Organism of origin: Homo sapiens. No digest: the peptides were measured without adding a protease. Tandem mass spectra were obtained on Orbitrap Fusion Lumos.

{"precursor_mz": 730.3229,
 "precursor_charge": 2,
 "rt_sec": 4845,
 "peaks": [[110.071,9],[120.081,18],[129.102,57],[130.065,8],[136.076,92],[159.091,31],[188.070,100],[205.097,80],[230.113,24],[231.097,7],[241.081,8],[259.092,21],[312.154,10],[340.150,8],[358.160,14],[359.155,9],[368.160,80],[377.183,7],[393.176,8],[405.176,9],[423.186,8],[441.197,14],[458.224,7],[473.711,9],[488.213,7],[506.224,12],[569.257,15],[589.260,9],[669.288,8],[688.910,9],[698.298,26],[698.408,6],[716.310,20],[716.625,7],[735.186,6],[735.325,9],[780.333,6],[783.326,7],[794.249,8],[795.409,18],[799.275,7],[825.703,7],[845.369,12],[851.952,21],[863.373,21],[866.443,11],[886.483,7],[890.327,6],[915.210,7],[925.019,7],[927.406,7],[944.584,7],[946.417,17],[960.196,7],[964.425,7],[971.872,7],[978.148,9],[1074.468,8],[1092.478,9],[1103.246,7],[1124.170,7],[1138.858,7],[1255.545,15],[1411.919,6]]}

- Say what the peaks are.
  y1 205.10 | y2 368.16 | b2 259.09 | b3 358.16 | b6 716.31 | b7 863.37 | b8 964.43 | b9 1092.48 | b10 1255.55 | b2-H2O 241.08 | b3-H2O 340.15 | b4-H2O 441.20 | b5-H2O 569.26 | b6-H2O 698.30 | b7-H2O 845.37 | b8-H2O 946.42 | b9-H2O 1074.47 | a2 231.10 | TQ internal 230.11 | TQE internal 359.16 | FTQ internal 377.18 | TQY internal 393.18 | QEF internal 405.18 | EVTQ internal 458.22 | TQEF internal 506.22 | immonium F 120.08 | immonium Y 136.08 | immonium W 159.09

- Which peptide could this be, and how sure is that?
  EEVTQEFTQYW - 99%